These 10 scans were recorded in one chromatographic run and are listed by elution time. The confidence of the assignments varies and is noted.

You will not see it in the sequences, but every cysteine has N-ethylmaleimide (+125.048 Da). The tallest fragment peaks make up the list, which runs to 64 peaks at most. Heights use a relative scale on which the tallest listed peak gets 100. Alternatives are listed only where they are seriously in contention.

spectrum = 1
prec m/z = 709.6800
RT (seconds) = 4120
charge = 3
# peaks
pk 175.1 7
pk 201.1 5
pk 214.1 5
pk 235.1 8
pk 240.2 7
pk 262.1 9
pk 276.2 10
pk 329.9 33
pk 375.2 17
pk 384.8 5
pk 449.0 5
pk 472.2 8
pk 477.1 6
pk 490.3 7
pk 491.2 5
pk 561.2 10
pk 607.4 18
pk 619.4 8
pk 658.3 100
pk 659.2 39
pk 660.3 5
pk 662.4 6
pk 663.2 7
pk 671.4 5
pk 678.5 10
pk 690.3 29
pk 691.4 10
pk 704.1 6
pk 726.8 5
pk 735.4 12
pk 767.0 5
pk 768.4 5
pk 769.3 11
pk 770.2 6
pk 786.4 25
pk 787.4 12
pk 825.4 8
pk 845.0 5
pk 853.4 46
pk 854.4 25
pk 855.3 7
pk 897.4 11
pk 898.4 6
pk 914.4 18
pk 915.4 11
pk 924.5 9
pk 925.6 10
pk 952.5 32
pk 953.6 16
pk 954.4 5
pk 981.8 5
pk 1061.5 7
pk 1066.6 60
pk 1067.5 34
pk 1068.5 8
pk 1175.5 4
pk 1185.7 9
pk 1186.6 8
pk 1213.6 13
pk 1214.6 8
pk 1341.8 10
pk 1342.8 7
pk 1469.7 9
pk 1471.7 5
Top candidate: (ac)-RSLGYAYVNFQQPADAER
Probability: 25%
Peak identities: 175.1 [y1], 375.2 [y3], 490.3 [y4], 561.2 [y5], 658.3 [y6], 329.9 [y6 2+], 786.4 [y7], 914.4 [y8], 1061.5 [y9], 1175.5 [y10], 619.4 [b5], 690.3 [b6], 853.4 [b7], 952.5 [b8], 1066.6 [b9], 1213.6 [b10], 607.4 [b10 2+], 1341.8 [b11], 671.4 [b11 2+], 1469.7 [b12], 735.4 [b12 2+], 472.2 [y4-H2O], 768.4 [y7-H2O], 769.3 [y7-NH3], 897.4 [y8-NH3], 825.4 [a7], 924.5 [a8], 659.2 [y6 M+1], 691.4 [b6 M+1], 770.2 [y7-NH3 M+1], 787.4 [y7 M+1], 854.4 [b7 M+1], 898.4 [y8-NH3 M+1], 915.4 [y8 M+1], 953.6 [b8 M+1], 1067.5 [b9 M+1], 1214.6 [b10 M+1], 1342.8 [b11 M+1]

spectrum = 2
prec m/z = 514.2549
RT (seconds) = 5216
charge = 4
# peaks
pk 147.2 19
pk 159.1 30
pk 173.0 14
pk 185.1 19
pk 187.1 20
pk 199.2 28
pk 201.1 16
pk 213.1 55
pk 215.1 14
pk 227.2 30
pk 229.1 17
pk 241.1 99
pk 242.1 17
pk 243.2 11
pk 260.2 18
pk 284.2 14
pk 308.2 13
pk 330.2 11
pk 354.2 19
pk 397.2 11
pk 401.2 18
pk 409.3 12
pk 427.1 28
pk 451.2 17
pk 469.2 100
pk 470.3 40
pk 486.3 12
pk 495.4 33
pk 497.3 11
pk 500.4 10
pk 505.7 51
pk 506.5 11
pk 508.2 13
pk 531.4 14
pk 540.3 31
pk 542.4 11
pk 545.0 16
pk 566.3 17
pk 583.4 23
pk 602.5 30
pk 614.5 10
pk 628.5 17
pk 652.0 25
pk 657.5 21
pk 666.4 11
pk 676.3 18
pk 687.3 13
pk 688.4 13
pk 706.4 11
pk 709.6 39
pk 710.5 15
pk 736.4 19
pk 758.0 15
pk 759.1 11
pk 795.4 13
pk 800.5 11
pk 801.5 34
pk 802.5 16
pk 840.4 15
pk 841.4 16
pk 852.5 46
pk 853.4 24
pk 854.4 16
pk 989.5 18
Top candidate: (+26)-VDIDAPDVDVHGPDWHLK
Probability: 85%
Protein: Neuroblast differentiation-associated protein AHNAK (AHNAK, Q09666)
Species: Homo sapiens
Peak identities: 147.2 [y1], 260.2 [y2], 397.2 [y3], 199.2 [y3 2+], 583.4 [y4], 795.4 [y6], 852.5 [y7], 989.5 [y8], 495.4 [y8 2+], 545.0 [y9 2+], 602.5 [y10 2+], 652.0 [y11 2+], 709.6 [y12 2+], 758.0 [y13 2+], 505.7 [y13 3+], 241.1 [b2], 354.2 [b3], 469.2 [b4], 540.3 [b5], 736.4 [b14 2+], 566.3 [y4-NH3], 213.1 [a2], 159.1 [imm(W)], 470.3 [b4 M+1], 853.4 [y7 M+1]

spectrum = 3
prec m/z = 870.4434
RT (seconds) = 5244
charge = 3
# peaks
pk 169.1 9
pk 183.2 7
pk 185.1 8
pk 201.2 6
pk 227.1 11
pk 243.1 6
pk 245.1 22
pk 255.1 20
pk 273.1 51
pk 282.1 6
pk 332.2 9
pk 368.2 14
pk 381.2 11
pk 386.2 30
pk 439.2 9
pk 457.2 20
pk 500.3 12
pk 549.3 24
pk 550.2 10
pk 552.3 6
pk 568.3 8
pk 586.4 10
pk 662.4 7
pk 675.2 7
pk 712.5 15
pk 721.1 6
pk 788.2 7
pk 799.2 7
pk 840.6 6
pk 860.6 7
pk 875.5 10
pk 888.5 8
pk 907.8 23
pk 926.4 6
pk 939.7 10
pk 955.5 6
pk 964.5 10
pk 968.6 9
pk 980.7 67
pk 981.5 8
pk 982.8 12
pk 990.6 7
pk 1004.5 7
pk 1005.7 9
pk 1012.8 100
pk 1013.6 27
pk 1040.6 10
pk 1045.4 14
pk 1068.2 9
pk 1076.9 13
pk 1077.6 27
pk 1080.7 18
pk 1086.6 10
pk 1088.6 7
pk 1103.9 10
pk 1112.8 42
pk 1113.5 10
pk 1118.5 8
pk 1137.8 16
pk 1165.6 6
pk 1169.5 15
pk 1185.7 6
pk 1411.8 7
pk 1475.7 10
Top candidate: (ac)-TELAEPIAIRPTSETVM(ox)YPAYAK
Probability: 70%
Peak identities: 381.2 [y3], 227.1 [y4 2+], 549.3 [y5], 907.8 [y16 2+], 1012.8 [y18 2+], 1112.8 [y20 2+], 1169.5 [y21 2+], 273.1 [b2], 386.2 [b3], 457.2 [b4], 586.4 [b5], 980.7 [b9], 201.2 [y2-NH3], 1068.2 [y19-H2O 2+], 255.1 [b2-H2O], 368.2 [b3-H2O], 439.2 [b4-H2O], 568.3 [b5-H2O], 245.1 [a2], 550.2 [y5 M+1]

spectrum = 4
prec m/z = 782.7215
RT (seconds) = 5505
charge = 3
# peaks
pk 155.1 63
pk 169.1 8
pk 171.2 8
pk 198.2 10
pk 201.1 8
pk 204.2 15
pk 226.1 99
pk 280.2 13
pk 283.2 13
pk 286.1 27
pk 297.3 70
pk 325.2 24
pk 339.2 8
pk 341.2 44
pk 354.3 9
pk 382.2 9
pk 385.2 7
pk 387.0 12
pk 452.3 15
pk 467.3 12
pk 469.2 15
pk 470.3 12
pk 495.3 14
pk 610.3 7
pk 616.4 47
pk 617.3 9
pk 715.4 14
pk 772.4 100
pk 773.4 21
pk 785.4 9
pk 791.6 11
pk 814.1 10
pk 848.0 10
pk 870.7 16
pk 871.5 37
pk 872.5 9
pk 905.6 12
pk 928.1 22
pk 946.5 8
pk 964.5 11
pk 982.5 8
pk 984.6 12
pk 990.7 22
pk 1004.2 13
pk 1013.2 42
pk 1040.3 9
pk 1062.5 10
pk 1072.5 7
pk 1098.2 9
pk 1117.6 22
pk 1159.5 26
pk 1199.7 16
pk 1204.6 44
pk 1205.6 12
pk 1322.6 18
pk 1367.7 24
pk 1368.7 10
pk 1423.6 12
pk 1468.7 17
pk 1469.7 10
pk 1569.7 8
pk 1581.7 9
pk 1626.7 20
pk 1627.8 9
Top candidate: GPAIGIDLGTTYSCVGVFQHGK at M+1
Probability: 90%
Formula: C105H161N27O32S
Peak identities: 204.2 [y2], 341.2 [y3], 171.2 [y3 2+], 469.2 [y4], 616.4 [y5], 715.4 [y6], 772.4 [y7], 387.0 [y7 2+], 871.5 [y8], 1004.2 [y18 2+], 155.1 [b2], 226.1 [b3], 339.2 [b4], 1159.5 [b12], 452.3 [y4-NH3], 198.2 [a3], 617.3 [y5 M+1], 773.4 [y7 M+1], 872.5 [y8 M+1]

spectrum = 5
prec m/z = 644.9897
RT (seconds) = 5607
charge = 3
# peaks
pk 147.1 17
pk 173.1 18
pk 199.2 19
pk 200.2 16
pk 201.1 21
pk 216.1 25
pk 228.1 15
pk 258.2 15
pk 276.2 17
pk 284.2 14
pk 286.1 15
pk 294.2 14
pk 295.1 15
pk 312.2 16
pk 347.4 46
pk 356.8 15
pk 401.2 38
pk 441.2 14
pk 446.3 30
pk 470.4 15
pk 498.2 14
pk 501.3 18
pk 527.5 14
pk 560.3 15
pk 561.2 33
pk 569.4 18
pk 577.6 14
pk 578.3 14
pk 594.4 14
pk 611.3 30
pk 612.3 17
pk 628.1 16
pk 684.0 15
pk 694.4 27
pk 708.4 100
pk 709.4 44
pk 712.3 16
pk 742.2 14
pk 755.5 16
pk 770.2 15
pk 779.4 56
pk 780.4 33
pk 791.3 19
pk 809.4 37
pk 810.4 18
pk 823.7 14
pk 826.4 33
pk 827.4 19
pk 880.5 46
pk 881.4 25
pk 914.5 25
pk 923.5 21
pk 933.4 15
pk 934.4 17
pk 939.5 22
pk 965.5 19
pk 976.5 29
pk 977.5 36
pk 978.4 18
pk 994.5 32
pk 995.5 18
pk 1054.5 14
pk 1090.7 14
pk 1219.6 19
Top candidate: (ac)-KDDPLTNLNTAFDVAEK
Probability: 85%
Formula: C84H133N21O31
Protein: Alpha-actinin-1 (ACTN1, P12814)
Species: Homo sapiens
Peak identities: 147.1 [y1], 276.2 [y2], 347.4 [y3], 446.3 [y4], 561.2 [y5], 708.4 [y6], 779.4 [y7], 880.5 [y8], 441.2 [y8 2+], 994.5 [y9], 286.1 [b2], 401.2 [b3], 201.1 [b3 2+], 498.2 [b4], 712.3 [b6], 356.8 [b6 2+], 826.4 [b7], 939.5 [b8], 470.4 [b8 2+], 527.5 [b9 2+], 976.5 [y9-H2O], 694.4 [b6-H2O], 809.4 [b7-NH3], 258.2 [a2 or y2-H2O], 611.3 [b5 or y11 2+], 709.4 [y6 M+1], 780.4 [y7 M+1], 810.4 [b7-NH3 M+1], 827.4 [b7 M+1], 881.4 [y8 M+1], 995.5 [y9 M+1]

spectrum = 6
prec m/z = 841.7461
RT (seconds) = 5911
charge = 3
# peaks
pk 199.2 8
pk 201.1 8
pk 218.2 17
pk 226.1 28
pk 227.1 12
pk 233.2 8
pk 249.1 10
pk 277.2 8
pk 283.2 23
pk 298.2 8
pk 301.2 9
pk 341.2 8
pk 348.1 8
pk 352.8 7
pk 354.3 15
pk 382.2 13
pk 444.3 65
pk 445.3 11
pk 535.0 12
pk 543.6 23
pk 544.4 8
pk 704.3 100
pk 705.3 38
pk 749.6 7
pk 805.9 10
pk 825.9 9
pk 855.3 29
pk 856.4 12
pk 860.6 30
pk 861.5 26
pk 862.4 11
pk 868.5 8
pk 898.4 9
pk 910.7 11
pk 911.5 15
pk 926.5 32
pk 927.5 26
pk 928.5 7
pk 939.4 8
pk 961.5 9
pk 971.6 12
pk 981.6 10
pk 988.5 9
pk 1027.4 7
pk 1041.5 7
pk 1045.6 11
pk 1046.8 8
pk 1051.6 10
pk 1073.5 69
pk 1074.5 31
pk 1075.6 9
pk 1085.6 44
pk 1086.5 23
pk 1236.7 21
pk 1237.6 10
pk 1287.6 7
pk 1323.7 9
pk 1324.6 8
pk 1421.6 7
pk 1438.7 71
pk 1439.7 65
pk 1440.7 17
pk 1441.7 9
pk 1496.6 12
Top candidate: (+26)-RGPFELEAFYSDPQGVPYPEAK
Probability: 30%
Peak identities: 218.2 [y2], 444.3 [y4], 704.3 [y6], 352.8 [y6 2+], 860.6 [y8], 988.5 [y9], 1085.6 [y10], 543.6 [y10 2+], 1287.6 [y12], 855.3 [b7], 926.5 [b8], 1073.5 [b9], 1236.7 [b10], 1323.7 [b11], 1438.7 [b12], 910.7 [b16 2+], 201.1 [y2-NH3], 971.6 [y9-NH3], 825.9 [y15-H2O 2+], 1421.6 [b12-NH3], 1045.6 [a9], 445.3 [y4 M+1], 705.3 [y6 M+1], 856.4 [b7 M+1], 1074.5 [b9 M+1], 1086.5 [y10 M+1], 1237.6 [b10 M+1], 1324.6 [b11 M+1], 1439.7 [b12 M+1]

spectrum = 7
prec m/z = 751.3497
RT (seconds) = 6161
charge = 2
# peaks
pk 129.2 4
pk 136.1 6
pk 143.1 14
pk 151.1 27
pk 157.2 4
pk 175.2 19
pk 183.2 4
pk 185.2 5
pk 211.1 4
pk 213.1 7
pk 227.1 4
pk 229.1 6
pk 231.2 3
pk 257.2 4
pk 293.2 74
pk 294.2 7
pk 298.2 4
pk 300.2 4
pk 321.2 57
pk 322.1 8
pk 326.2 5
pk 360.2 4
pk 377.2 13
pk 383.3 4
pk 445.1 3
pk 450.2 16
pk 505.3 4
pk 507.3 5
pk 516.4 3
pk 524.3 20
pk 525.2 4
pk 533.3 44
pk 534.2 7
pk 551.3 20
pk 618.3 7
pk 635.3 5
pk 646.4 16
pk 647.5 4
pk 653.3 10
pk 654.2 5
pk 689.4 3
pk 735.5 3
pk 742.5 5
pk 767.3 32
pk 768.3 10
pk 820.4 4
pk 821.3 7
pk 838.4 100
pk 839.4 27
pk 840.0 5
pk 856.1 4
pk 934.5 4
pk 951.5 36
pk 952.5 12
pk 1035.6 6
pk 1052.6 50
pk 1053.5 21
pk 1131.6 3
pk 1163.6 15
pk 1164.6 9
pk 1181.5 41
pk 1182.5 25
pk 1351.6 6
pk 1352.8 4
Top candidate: unknown

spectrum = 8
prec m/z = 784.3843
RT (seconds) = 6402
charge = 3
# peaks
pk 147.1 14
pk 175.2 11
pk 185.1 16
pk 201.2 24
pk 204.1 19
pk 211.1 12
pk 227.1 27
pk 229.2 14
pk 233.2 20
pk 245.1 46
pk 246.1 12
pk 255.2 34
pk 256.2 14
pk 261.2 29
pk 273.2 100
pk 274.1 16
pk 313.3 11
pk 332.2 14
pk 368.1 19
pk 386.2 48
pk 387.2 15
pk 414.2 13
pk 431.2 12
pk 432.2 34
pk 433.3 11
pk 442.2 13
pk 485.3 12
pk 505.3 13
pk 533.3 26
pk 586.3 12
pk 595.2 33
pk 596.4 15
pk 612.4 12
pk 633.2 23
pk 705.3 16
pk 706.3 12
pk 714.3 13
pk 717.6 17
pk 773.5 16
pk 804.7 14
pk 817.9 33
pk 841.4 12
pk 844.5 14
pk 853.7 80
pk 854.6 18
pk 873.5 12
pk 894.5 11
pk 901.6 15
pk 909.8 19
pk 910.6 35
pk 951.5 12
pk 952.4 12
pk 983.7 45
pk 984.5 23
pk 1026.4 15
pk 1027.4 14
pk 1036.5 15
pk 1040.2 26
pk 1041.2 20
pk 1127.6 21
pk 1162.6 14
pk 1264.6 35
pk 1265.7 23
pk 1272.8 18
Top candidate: (ac)-TELFIAAEGIHTGQFVYCGK
Probability: 85%
Formula: C108H159N25O32S
Peak identities: 147.1 [y1], 204.1 [y2], 432.2 [y3], 595.2 [y4], 841.4 [y6], 485.3 [y7 2+], 1026.4 [y8], 1127.6 [y9], 1264.6 [y10], 817.9 [y14 2+], 853.7 [y15 2+], 909.8 [y16 2+], 983.7 [y17 2+], 1040.2 [y18 2+], 273.2 [b2], 386.2 [b3], 533.3 [b4], 414.2 [y3-H2O], 773.5 [y13-H2O 2+], 844.5 [y15-H2O 2+], 255.2 [b2-H2O], 368.1 [b3-H2O], 245.1 [a2], 505.3 [a4], 951.5 [b17-H2O 2+ or y7-H2O], 387.2 [b3 M+1], 433.3 [y3 M+1], 596.4 [y4 M+1], 1265.7 [y10 M+1]

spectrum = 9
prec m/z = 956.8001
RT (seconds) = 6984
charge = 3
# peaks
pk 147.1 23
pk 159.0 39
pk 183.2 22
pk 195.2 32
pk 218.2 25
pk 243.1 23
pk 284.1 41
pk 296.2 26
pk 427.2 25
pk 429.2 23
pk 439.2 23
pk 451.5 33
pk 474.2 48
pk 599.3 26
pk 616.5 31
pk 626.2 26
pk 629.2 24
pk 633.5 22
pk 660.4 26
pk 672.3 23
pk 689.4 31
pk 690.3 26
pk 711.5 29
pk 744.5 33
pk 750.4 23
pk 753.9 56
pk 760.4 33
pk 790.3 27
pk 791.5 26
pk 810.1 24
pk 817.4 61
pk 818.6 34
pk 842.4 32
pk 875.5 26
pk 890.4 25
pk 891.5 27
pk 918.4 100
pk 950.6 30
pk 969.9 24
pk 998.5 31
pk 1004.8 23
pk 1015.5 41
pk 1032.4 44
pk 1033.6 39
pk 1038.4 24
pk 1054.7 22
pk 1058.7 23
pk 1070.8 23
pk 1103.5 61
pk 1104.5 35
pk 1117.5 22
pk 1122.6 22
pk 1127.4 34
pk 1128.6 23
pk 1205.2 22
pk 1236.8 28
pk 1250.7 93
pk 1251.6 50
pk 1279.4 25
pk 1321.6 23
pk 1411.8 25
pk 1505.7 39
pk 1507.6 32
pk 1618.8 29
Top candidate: (ac)-SGPFGQLFRPDNFIFGQTGAGNNWAK
Probability: 55%
Peak identities: 147.1 [y1], 218.2 [y2], 689.4 [y6], 760.4 [y7], 817.4 [y8], 918.4 [y9], 1103.5 [y11], 1250.7 [y12], 1070.8 [y19 2+], 1127.4 [y20 2+], 284.1 [b3], 1032.4 [b9], 1505.7 [b13], 1618.8 [b14], 810.1 [b14 2+], 672.3 [y6-NH3], 599.3 [b6-NH3], 1015.5 [b9-NH3], 744.5 [b13-H2O 2+], 159.0 [imm(W)], 1104.5 [y11 M+1], 1251.6 [y12 M+1]

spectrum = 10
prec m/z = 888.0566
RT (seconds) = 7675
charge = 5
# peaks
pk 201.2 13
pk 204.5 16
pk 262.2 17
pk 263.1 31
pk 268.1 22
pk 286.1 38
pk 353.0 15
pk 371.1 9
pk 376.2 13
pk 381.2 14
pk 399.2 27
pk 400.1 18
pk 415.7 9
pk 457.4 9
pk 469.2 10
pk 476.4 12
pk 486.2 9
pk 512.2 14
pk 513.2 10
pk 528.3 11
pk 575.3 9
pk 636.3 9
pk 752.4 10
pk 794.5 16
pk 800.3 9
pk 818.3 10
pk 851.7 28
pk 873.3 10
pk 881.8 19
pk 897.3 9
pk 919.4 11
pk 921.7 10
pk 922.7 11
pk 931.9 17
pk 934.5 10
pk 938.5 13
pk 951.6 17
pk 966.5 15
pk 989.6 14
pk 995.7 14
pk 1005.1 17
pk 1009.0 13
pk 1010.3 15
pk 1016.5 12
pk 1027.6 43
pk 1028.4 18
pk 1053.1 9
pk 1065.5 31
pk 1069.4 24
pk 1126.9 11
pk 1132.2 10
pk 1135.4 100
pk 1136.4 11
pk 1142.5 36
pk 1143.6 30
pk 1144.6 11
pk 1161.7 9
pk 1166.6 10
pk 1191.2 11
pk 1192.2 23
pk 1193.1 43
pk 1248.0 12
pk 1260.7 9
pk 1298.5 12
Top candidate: (ac)-ENILFGM(ox)GNPLLDISAVVDKDFLDKYSLKPNDQILAEDK
Probability: 85%
Formula: C199H315N47O65S
Protein: Adenosine kinase (ADK, P55263)
Species: Homo sapiens
Peak identities: 262.2 [y2], 575.3 [y5], 1142.5 [y10], 995.7 [y17 2+], 1126.9 [y19 2+], 1248.0 [y21 2+], 1027.6 [y27 3+], 1135.4 [y30 3+], 1192.2 [y32 3+], 286.1 [b2], 399.2 [b3], 512.2 [b4], 268.1 [b2-H2O], 381.2 [b3-H2O], 1016.5 [b9-H2O], 371.1 [a3], 1143.6 [y10 M+1]

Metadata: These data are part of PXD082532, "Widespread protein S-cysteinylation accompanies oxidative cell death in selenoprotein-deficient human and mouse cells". Species in the dataset: Homo sapiens and Mus musculus. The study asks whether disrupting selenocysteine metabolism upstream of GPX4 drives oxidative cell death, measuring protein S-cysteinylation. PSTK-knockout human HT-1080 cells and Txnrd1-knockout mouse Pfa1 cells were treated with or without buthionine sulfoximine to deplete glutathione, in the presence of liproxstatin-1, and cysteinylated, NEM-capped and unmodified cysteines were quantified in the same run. Experimental condition: extract: in-gel tryptic digest. Protease used: trypsin. Run on Orbitrap Fusion Lumos, fragmented with HCD. Low-resolution MS/MS; allow 0.5 m/z on fragment masses.